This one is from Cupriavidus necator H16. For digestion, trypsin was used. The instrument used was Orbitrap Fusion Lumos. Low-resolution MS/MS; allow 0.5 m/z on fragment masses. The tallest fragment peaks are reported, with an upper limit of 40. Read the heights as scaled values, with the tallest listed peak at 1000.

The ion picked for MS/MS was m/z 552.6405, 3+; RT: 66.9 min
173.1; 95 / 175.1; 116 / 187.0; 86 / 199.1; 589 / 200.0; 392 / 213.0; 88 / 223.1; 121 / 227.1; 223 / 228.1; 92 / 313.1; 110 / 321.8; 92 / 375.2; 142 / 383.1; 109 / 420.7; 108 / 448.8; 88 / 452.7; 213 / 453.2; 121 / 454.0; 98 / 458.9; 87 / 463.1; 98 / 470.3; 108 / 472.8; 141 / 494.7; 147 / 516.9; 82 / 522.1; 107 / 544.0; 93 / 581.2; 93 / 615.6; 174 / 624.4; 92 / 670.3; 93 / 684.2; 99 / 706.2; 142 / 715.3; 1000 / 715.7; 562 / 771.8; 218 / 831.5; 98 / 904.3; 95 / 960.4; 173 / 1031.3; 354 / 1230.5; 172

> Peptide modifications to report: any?
No, none to report.

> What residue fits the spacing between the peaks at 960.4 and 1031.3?
Peak-to-peak difference 70.9; matches alanine (A), residue mass 71.0.

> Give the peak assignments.
715.3 (y13 2+), 199.1 (a2), 1031.3 (y9), 227.1 (b2), 771.8 (y14 2+), 615.6 (y11 2+), 960.4 (y8), 1230.5 (y11), 375.2 (y3), 175.1 (y1), 313.1 (b6 2+), 831.5 (y7), 448.8 (b9 2+)

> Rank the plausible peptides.
IIAQAKAEAEQQVTR
Probability: 99%

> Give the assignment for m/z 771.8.
You are looking at y14 2+ at m/z 771.8, which corresponds to the last 14 residues (IAQAKAEAEQQVTR), charge 2+.

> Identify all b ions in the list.
b2, b6 and b9.

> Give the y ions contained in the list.
y1, y3, y7, y8, y9, y11, y13 and y14.

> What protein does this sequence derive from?
ATP synthase subunit b (atpF, Q0K5M3), residues 101 to 115.